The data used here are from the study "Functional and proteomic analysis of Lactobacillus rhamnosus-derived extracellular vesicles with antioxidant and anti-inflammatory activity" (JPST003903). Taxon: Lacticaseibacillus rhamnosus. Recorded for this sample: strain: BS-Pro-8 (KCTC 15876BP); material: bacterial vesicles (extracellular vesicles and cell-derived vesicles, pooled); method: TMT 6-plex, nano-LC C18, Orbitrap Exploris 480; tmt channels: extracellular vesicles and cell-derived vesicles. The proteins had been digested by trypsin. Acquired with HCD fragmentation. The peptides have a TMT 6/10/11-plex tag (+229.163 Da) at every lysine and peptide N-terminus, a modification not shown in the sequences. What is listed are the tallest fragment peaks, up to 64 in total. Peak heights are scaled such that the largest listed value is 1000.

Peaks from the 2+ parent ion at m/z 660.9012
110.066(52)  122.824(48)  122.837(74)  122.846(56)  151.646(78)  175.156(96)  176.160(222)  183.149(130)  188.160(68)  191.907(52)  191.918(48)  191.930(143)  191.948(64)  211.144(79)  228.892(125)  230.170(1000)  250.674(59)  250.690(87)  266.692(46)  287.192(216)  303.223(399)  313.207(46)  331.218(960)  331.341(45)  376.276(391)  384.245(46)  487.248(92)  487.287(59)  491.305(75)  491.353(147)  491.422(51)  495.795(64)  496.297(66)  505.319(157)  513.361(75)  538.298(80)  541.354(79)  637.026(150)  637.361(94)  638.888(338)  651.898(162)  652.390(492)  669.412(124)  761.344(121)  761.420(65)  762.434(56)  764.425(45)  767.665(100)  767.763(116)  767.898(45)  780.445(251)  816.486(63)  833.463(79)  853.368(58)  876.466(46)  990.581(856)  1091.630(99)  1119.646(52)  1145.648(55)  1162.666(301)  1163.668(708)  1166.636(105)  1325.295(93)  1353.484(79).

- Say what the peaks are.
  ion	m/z
y1 +K	376.276
y2 +E	505.319
y3 +F	652.390
y4 +Q	780.445
y6 +PI	990.581
y6++	495.795
b1 +T	331.218
b3 +PI	541.354
b4 +Q	669.412
b5 +F	816.486
y4-H2O	762.434
y6-NH3++	487.287
a1	303.223
a3	513.361
parent-H2O++	651.898
internal-PI-CO	183.149
internal-PI	211.144
whole tag	230.170
y6++ M+1	496.297

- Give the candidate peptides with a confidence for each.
  TPIQFEK, probable

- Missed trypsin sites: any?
  No missed cleavages.

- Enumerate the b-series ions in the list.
  b1, b3, b4 and b5.

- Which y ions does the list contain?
  y1, y2, y3, y4 and y6.